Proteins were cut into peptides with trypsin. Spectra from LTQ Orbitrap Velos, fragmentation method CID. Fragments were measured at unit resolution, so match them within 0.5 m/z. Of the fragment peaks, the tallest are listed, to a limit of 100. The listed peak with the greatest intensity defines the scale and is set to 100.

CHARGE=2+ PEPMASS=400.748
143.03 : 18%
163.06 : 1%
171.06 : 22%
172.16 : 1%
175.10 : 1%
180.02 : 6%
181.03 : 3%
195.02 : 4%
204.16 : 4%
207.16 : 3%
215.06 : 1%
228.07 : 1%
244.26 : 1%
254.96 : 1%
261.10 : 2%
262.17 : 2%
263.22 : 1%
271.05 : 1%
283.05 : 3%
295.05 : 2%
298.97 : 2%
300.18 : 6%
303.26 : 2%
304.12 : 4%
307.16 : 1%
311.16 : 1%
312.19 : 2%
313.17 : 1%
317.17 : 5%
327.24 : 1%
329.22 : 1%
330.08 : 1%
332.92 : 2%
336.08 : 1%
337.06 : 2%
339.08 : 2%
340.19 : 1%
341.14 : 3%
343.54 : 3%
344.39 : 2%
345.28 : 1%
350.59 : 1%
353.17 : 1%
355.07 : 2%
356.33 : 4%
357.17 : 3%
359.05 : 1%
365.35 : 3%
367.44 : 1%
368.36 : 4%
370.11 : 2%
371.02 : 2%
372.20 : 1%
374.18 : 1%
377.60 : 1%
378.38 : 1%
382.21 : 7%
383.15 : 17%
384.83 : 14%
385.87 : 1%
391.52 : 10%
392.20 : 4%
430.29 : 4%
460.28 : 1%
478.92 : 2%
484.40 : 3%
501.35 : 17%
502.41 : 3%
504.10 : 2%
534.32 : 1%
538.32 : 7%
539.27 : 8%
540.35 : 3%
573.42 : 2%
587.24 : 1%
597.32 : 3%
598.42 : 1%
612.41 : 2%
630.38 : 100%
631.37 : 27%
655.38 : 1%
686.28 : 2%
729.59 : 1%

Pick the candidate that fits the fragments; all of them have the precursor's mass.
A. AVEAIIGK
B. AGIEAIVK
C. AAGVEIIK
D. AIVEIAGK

Candidate A. Matches (b and y ions) = 12 for A, 6 for B, 6 for C and 5 for D.

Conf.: 99%
Fragment matches:
* 630.38 = y6
* 631.37 = y6 isotope
* 171.06 = b2
* 143.03 = a2
* 501.35 = y5
* 391.52 = precursor-H2O++
* 317.17 = y3
* 204.16 = y2
* 430.29 = y4
* 597.32 = b6
* 365.35 = y7++
* 502.41 = y5 isotope
* 598.42 = b6 isotope